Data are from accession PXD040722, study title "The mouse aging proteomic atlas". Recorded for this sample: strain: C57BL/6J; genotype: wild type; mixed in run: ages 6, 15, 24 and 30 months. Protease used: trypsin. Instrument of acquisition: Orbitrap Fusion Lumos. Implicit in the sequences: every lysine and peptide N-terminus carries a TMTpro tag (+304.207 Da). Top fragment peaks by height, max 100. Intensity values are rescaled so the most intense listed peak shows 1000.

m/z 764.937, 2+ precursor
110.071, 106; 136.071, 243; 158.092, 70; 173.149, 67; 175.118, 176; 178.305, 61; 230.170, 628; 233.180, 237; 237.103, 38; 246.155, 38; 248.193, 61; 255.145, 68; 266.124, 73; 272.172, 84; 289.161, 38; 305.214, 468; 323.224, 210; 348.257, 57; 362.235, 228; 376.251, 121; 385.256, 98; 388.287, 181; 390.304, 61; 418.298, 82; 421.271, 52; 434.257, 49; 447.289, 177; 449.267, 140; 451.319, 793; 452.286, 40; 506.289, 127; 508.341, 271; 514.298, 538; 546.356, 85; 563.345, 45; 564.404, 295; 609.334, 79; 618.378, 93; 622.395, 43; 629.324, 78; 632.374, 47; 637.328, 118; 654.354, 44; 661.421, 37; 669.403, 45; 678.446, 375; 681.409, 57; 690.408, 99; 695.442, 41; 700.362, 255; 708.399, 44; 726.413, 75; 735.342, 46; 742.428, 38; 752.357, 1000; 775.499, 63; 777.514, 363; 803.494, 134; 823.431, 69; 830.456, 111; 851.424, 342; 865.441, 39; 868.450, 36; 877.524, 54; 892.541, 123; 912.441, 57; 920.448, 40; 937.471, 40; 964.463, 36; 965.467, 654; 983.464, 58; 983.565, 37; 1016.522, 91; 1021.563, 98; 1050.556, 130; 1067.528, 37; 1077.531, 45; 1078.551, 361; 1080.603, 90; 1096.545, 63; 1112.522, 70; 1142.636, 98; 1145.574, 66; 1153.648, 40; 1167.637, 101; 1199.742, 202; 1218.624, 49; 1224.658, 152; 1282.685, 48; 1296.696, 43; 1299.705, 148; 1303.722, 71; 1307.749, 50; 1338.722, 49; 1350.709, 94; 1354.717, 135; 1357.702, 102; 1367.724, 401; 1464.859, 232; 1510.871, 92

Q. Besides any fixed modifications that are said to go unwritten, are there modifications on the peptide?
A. No modification to report.

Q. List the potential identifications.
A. GSGMDVNLK (99%)

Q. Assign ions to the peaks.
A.
* 451.319 = y1
* 564.404 = y2
* 678.446 = y3
* 777.514 = y4
* 892.541 = y5
* 1080.603 = y7
* 1167.637 = y8
* 362.235 = b1
* 449.267 = b2
* 506.289 = b3
* 637.328 = b4
* 752.357 = b5
* 851.424 = b6
* 965.467 = b7
* 1078.551 = b8
* 661.421 = y3-17
* 421.271 = a2
* 609.334 = a4
* 823.431 = a6
* 937.471 = a7
* 1050.556 = a8
* 305.214 = cleaved tag

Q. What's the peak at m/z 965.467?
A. m/z 965.467: b7, the first 7 residues (GSGMDVN), charge 1+.

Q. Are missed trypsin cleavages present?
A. There are none.